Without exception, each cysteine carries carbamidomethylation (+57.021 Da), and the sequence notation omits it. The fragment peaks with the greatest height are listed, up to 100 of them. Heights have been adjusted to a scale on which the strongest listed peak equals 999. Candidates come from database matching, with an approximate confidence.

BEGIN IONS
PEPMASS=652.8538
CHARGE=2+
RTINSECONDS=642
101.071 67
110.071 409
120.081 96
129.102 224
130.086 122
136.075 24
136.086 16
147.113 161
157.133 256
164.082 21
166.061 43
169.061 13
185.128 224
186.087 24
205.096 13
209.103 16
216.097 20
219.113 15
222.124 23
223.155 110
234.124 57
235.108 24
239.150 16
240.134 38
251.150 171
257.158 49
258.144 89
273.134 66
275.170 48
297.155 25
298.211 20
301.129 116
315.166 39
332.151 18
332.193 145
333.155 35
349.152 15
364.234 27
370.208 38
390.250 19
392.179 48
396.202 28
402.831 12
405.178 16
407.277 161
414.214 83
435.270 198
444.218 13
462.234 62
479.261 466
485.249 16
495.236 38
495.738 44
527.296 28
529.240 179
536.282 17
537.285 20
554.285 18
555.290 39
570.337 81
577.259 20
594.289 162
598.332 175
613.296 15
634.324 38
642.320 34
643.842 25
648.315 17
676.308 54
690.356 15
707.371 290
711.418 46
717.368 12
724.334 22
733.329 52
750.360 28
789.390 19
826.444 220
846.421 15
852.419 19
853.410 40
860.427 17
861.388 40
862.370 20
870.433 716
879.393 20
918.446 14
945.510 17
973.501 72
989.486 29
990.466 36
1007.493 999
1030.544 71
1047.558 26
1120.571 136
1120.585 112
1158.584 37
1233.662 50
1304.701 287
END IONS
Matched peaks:
ion	m/z
imm Q	101.07
imm H	110.07
imm F	120.08
y1-H2O	129.10
y1-NH3	130.09
imm Y	136.08
y1	147.11
a2	157.13
b2	185.13
internal GQ	186.09
internal FG	205.10
internal LH-CO	223.16
internal LH	251.15
y2-H2O	257.16
y2-NH3	258.14
internal HY-CO	273.13
y2	275.17
b3	298.21
internal HY	301.13
y3-NH3	315.17
y3	332.19
internal FGQ	333.16
internal LLH	364.23
internal YLD	392.18
a4	407.28
internal LHY	414.21
b4	435.27
y4-NH3	462.23
y4	479.26
y8-NH3 2+	495.74
internal LLHY	527.30
internal HYLD	529.24
a5	570.34
y5-NH3	577.26
y5	594.29
b5	598.33
prec-H2O 2+	643.84
y6	707.37
b6	711.42
b7	826.44
y7-H2O	852.42
y7-NH3	853.41
y7	870.43
y8-H2O	989.49
y8-NH3	990.47
y8	1007.49
b9	1030.54
y9	1120.59
b10	1158.58
y10	1233.66
prec	1304.70
Best candidate: ALLHYLDFGQK, very strong
Monoisotopic mass: 1303.6925 Da; Precursor error: +0.4 ppm; Matched intensity: 85%; Bonds covered: 10 of 10; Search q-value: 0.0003; Neutral mass: 1303.693 Da

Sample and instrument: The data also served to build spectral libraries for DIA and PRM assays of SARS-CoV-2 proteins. The peptides result from digestion with trypsin. The spectra were recorded on Orbitrap Fusion Lumos.